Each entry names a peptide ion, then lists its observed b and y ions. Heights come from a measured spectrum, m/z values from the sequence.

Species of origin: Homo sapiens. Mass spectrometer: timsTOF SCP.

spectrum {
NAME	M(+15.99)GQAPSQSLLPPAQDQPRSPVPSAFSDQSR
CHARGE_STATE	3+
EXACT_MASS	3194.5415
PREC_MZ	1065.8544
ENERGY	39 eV
m/z       Relative  annotation
333.123   100       b3
404.160   24        b4
717.360   90        y13++
1029.503  28        b10
1084.030  99        y20++
1093.527  69        y10
}

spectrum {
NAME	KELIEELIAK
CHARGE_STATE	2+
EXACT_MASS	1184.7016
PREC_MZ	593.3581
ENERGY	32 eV
m/z       Relative  annotation
444.318   100       y4
484.313   47        b4
573.361   39        y5
702.403   43        y6
742.398   60        b6
815.487   58        y7
855.482   24        b7
1057.614  28        y9
}

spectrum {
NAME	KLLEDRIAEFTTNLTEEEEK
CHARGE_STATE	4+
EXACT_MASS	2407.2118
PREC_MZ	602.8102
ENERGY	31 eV
m/z       Relative  annotation
276.155   37        y2
405.198   20        y3
439.211   70        y7++
470.285   63        b8++
484.313   20        b4
534.241   70        y4
534.806   47        b9++
608.340   50        b10++
658.864   42        b11++
663.283   100       y5
709.388   29        b12++
755.441   28        b6
764.331   67        y6
766.409   64        b13++
822.951   51        b14++
877.415   72        y7
939.562   31        b8
991.458   31        y8
1215.673  25        b10
}

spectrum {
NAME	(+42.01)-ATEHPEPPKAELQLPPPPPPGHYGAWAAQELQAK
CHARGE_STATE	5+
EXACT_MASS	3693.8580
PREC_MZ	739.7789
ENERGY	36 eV
m/z       Relative  annotation
344.145   95        b3
481.204   62        b4
515.254   97        b9++
588.335   63        y5
707.299   91        b6
716.394   45        y6
735.865   100       b13++
792.407   33        b14++
840.933   66        b15++
858.468   77        y8
862.431   100       y16++
910.958   94        y17++
959.484   74        y18++
1008.010  100       y19++
1044.547  10        y9
}

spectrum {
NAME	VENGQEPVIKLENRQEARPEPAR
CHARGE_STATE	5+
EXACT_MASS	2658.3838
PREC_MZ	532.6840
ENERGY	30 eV
m/z       Relative  annotation
229.118   98        b2
343.209   48        y3
398.725   67        y7++
527.275   7         y9++
547.796   100       b10++
569.304   70        y5
754.337   63        b7
}

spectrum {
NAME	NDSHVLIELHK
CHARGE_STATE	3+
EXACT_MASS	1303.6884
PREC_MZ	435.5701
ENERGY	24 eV
m/z       Relative  annotation
277.122   100       b5++
284.172   49        y2
317.109   47        b3
320.195   93        y5++
397.256   36        y3
454.168   37        b4
494.801   64        y8++
526.298   90        y4
538.317   68        y9++
553.237   46        b5
595.830   48        y10++
639.382   68        y5
666.321   37        b6
752.466   53        y6
851.535   14        y7
988.594   20        y8
}